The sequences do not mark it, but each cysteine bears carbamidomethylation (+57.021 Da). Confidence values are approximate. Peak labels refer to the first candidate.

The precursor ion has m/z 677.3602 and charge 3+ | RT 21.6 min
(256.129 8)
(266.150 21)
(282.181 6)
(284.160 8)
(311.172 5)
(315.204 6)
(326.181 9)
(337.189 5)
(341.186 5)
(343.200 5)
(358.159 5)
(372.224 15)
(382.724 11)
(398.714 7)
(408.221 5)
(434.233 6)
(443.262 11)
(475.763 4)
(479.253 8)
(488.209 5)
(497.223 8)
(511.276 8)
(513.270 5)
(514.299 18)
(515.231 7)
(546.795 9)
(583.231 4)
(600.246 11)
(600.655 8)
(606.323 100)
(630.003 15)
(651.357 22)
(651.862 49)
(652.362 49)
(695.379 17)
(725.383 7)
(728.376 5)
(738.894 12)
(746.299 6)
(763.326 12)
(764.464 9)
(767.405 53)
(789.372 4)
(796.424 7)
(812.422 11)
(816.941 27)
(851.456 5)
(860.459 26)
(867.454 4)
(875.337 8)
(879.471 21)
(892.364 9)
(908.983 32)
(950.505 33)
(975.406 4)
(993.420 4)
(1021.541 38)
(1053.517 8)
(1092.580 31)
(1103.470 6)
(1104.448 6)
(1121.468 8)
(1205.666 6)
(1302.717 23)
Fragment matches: internal-APS 256.129 | internal-PSV-H2O 266.150 | internal-PLA 282.181 | internal-PSV 284.160 | b4 311.172 | y3 315.204 | y7^2+ 326.181 | y4 372.224 | y8^2+ 382.724 | y5 443.262 | y11^2+ 511.276 | y6 514.299 | y12^2+ 546.795 | y20^3+ 606.323 | y21^3+ 630.003 | y7 651.357 | y14^2+ 651.862 | y14^2+ iso1 652.362 | y15^2+ 695.379 | y16^2+ 738.894 | y17^2+ 767.405 | y18^2+ 816.941 | y19-H2O^2+ 851.456 | y19^2+ 860.459 | y9 879.471 | y20^2+ 908.983 | y10 950.505 | y11 1021.541 | y12 1092.580 | y13 1205.666 | y14 1302.717
Assignment: AAAPSVGSSPLAAADIHAAGPAK (confident)
Mods: none
Calculated mass: 2029.0593 Da
Error: -0.2 ppm
Explained intensity: 76%
Bond coverage: 19 of 22
Protein: Zinc finger/thioredoxin putative domain-containing protein (MXAN_5813, Q1D073)
Measured neutral mass: 2029.059 Da
Order not fixed by the main ion series: P21-K23

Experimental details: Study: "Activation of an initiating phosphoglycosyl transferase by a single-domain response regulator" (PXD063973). The material is from Myxococcus xanthus DK 1622. Conditions of this sample: strain: DK1622 background; material: cells. Protease for the digest: trypsin. How were the spectra acquired? On Orbitrap Exploris 480, using HCD.